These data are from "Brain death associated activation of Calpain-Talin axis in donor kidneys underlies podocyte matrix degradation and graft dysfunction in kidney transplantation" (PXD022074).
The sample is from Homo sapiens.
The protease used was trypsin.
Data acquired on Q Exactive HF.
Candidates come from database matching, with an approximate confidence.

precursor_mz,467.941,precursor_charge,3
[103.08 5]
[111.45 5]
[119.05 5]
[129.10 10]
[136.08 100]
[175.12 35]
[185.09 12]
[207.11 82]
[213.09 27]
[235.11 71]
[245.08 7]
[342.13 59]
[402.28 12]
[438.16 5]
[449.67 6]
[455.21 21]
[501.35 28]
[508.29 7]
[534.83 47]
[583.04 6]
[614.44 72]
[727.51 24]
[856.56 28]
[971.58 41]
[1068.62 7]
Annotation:
136.08: immonium Y
175.12: y1
185.09: PD-28 internal
207.11: a2
213.09: PD internal
235.11: b2
245.08: DE internal
342.13: PDE internal
402.28: y3
455.21: PDEI internal
501.35: y4
534.83: y9^2
614.44: y5
727.51: y6
856.56: y7
971.58: y8
1068.62: y9
Proposed sequence: YAVPDEILVVKR
Probability correct: 99%
Molecular formula: C65H108N16O18
Explained intensity: 93%
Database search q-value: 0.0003
Protein match: Acetyl-coenzyme A synthetase 2-like, mitochondrial (ACSS1, Q9NUB1)
Organism: Homo sapiens
Precursor neutral mass: 1400.801 Da